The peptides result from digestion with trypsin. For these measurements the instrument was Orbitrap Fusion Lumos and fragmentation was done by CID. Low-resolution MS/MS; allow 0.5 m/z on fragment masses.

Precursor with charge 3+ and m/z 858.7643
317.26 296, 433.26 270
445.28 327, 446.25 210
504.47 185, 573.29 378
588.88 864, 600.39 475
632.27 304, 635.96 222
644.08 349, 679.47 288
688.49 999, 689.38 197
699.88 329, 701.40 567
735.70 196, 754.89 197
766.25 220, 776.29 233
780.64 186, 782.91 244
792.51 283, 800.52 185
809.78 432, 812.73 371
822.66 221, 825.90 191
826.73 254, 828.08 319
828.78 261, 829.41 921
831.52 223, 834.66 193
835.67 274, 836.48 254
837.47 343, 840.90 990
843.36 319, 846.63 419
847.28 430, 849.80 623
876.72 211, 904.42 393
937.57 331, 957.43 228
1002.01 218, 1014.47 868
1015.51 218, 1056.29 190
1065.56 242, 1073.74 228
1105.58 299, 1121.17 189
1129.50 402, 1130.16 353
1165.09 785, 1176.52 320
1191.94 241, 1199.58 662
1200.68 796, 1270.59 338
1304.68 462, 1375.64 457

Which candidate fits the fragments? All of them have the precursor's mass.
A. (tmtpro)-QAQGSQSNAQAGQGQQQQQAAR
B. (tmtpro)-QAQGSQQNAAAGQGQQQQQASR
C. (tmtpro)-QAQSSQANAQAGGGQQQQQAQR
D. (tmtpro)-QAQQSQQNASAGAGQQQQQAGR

Choice A ((tmtpro)-QAQGSQSNAQAGQGQQQQQAAR). Matched b and y fragment ions: 25 for A, 10 for B, 4 for C and 10 for D.

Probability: 99%
Explained peaks: y3 (317.26) | b1 (433.26) | y4 (445.28) | y5 (573.29) | y11^2+ (600.39) | b3 (632.27) | y12^2+ (635.96) | b11-H2O^2+ (679.47) | b11^2+ (688.49) | y13^2+ (699.88) | y6 (701.40) | y14^2+ (735.70) | b5 (776.29) | y15^2+ (792.51) | b14-H2O^2+ (800.52) | b14^2+ (809.78) | y7 (829.41) | b6 (904.42) | b16^2+ (937.57) | y8 (957.43) | y9 (1014.47) | y9 isotope (1015.51) | b18^2+ (1065.56) | b8 (1105.58) | b19^2+ (1129.50) | b20^2+ (1165.09) | b9 (1176.52) | y11 (1199.58) | b21^2+ (1200.68) | y12 (1270.59) | b10 (1304.68) | b11 (1375.64)